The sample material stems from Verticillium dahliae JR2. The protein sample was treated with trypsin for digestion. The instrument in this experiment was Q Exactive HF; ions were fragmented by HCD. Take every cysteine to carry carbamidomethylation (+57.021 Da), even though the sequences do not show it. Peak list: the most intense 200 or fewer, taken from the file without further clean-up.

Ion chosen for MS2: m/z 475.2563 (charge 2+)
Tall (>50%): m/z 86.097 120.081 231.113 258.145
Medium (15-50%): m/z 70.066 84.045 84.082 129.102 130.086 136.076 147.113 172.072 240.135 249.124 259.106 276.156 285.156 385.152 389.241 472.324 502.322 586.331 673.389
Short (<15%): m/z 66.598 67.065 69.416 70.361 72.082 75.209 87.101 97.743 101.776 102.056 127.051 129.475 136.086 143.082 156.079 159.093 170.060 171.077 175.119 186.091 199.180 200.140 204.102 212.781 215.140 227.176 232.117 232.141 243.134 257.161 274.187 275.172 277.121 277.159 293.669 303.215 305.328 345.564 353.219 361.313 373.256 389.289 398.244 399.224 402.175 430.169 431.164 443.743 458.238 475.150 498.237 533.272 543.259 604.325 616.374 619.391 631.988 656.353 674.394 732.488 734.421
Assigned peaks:
147.11: y1
276.16: y2
389.24: y3
502.32: y4
616.37: y5
673.39: y6
277.12: b2
129.10: y1-H2O
130.09: y1-NH3
258.15: y2-H2O
259.11: b2-H2O
430.17: b4-H2O
543.26: b5-H2O
102.06: a1
249.12: a2
172.07: internal GN
199.18: internal II-CO
215.14: internal IE-CO
227.18: internal II
243.13: internal IE
285.16: internal GNI
84.05: imm. E-H2O
84.08: imm. K-NH3
86.10: imm. L/I
120.08: imm. F
87.10: imm. L/I M+1
277.16: y2 M+1
674.39: y6 M+1
Top candidate: EFGNIIEK
Match confidence: very strong, 99%
Error: +6.7 ppm | Backbone bonds with an ion: 6 of 7 | Protein match: Methionine aminopeptidase (BJF96_g1149, A0A2J8E7B5) | Location: 261-268 | Precursor neutral mass: 948.498 Da | Residues the ladder does not order: E1-F2